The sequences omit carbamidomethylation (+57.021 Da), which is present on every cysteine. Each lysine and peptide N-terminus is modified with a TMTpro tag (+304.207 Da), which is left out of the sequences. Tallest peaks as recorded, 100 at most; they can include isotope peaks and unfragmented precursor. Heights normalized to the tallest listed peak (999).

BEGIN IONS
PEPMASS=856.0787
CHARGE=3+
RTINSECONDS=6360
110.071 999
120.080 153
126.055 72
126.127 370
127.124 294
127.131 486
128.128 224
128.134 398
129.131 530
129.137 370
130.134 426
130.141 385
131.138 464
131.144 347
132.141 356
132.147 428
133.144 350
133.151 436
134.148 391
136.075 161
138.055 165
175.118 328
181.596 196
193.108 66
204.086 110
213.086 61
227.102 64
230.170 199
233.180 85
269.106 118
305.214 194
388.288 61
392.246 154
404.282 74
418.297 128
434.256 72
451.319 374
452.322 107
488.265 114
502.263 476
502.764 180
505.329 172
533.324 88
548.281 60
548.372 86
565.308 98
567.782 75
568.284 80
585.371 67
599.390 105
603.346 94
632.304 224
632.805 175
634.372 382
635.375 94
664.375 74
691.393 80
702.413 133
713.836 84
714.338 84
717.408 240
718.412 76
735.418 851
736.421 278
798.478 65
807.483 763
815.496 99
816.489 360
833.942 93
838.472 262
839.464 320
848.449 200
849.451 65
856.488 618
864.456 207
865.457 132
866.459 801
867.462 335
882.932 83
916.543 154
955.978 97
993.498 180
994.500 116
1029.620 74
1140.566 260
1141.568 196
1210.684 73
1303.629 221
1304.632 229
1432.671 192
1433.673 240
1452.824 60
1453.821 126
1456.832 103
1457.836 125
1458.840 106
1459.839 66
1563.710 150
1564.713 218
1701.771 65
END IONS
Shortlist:
#1 SIETMHMEYFEEAVNYLR (confidence 95%)
Modifications: only the fixed ones | Chemical formula: C108[13C]7H173N25[15N]2O35S2 | Backbone bonds with an ion: 14 of 17 | Source protein: Acyl-coenzyme A thioesterase 2, mitochondrial (Acot2, Q9QYR9) | Location: 240-257 | Precursor neutral mass: 2565.214 Da | Order not shown by the fragments: E12-A13, N15-L17
Peak identities: y1+ 175.118; y4+ 565.308; y5+ 664.375; y7+ 864.456; y8+ 993.498; y9+ 1140.566; y10+ 1303.629; y11+ 1432.671; y12+ 1563.710; b1+ 392.246; b2+ 505.329; b3+ 634.372; b4+ 735.418; b5+ 866.459; b6++ 502.263; b7++ 567.782; b8++ 632.304; b9++ 713.836; y4-NH3+ 548.281; b4-H2O+ 717.408; b5-H2O+ 848.449; int. MH 269.106; immonium H 110.071; immonium F 120.080; immonium Y 136.075; tag ion 305.214; reporter 126.127; reporter 127.124; reporter 127.131; reporter 128.128; reporter 128.134; reporter 129.131; reporter 129.137; reporter 130.134; reporter 130.141; reporter 131.138; reporter 131.144; reporter 132.141; reporter 132.147; reporter 133.144; reporter 133.151; reporter 134.148; b6++ isotope 502.764; b7++ isotope 568.284; b8++ isotope 632.805; b3+ isotope 635.375; b9++ isotope 714.338; b4-H2O+ isotope 718.412; b4+ isotope 736.421; b5-H2O+ isotope 849.451; y7+ isotope 865.457; b5+ isotope 867.462; y8+ isotope 994.500; y9+ isotope 1141.568; y10+ isotope 1304.632; y11+ isotope 1433.673; y12+ isotope 1564.713

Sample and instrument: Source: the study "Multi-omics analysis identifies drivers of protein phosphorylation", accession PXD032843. The sample material stems from Mus musculus. For digestion, trypsin was used. Frag. method: HCD.